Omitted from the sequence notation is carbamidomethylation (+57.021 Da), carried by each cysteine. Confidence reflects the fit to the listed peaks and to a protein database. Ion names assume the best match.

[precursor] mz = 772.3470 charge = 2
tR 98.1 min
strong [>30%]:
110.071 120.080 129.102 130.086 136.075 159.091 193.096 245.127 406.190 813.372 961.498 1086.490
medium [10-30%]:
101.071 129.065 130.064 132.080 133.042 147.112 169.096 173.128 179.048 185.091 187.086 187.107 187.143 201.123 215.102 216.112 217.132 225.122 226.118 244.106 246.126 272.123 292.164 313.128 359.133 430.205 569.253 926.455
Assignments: 147.112 -> y1 +K; 406.190 -> y4 +GSD; 569.253 -> y5 +Y; 813.372 -> y7 +PF; 926.455 -> y8 +L; 1086.490 -> y9 +C; 215.102 -> b2 +VD; 272.123 -> b3 +G; 129.102 -> y1-H2O; 130.086 -> y1-NH3; 187.107 -> a2; 216.112 -> GW-CO internal; 217.132 -> PF-CO internal; 244.106 -> GW internal; 245.127 -> PF internal; 359.133 -> DGW internal; 120.080 -> F immonium; 133.042 -> C(cam) immonium; 136.075 -> Y immonium; 159.091 -> W immonium
Top hit: VDGWCLPFYGSDK
Match probability: 0.99
Other possibilities: none close
Modified residues: only the fixed ones | Formula: C71H98N16O21S | Calculated monoisotopic mass: 1542.6813 Da | Intensity explained: 67% | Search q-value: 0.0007 | Observed mass: 1542.679 Da

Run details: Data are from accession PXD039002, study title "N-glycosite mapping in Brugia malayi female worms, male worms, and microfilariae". Derived from Brugia malayi. The sample: material: microfilariae; time: microfilariae; treatment: PNGase F deglycosylation in 18O water; extract: total tryptic peptides (no enrichment). Protein cleavage by trypsin. Spectra were acquired by HCD fragmentation; the instrument was Q Exactive.